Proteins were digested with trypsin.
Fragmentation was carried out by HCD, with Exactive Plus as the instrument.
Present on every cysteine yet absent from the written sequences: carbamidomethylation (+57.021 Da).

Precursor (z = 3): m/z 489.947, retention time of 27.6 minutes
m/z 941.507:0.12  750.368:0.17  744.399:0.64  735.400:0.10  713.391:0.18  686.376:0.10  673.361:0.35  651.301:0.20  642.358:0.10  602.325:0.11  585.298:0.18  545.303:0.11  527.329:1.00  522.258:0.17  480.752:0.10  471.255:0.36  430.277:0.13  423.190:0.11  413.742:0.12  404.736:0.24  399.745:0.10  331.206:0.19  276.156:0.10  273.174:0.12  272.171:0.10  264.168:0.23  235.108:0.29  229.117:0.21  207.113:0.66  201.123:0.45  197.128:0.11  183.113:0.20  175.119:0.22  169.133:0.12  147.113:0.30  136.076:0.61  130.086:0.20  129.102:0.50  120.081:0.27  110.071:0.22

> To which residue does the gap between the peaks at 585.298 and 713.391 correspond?
The observed gap, 128.093, agrees with the residue mass of lysine (K), 128.095.

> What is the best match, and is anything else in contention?
#1 LAREDKLDPVVGR - 99%

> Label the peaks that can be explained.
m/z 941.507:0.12 [b8]  750.368:0.17 [?]  744.399:0.64 [?]  735.400:0.10 [?]  713.391:0.18 [b6]  686.376:0.10 [?]  673.361:0.35 [?]  651.301:0.20 [?]  642.358:0.10 [y6]  602.325:0.11 [?]  585.298:0.18 [b5]  545.303:0.11 [?]  527.329:1.00 [y5]  522.258:0.17 [?]  480.752:0.10 [?]  471.255:0.36 [b8^2]  430.277:0.13 [y4]  423.190:0.11 [?]  413.742:0.12 [b7^2]  404.736:0.24 [b7-H2O^2]  399.745:0.10 [?]  331.206:0.19 [y3]  276.156:0.10 [?]  273.174:0.12 [?]  272.171:0.10 [?]  264.168:0.23 [y5^2]  235.108:0.29 [?]  229.117:0.21 [?]  207.113:0.66 [?]  201.123:0.45 [?]  197.128:0.11 [?]  183.113:0.20 [?]  175.119:0.22 [y1]  169.133:0.12 [?]  147.113:0.30 [?]  136.076:0.61 [?]  130.086:0.20 [?]  129.102:0.50 [?]  120.081:0.27 [?]  110.071:0.22 [?]

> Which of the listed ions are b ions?
b5, b6, b7 and b8.

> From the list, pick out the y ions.
y1, y3, y4, y5 and y6.

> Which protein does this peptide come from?
ATPases with chaperone activity, ATP-binding subunit (Moth_0162, Q2RM39), residues 204 to 216 (other genes whose proteins hold it: 1).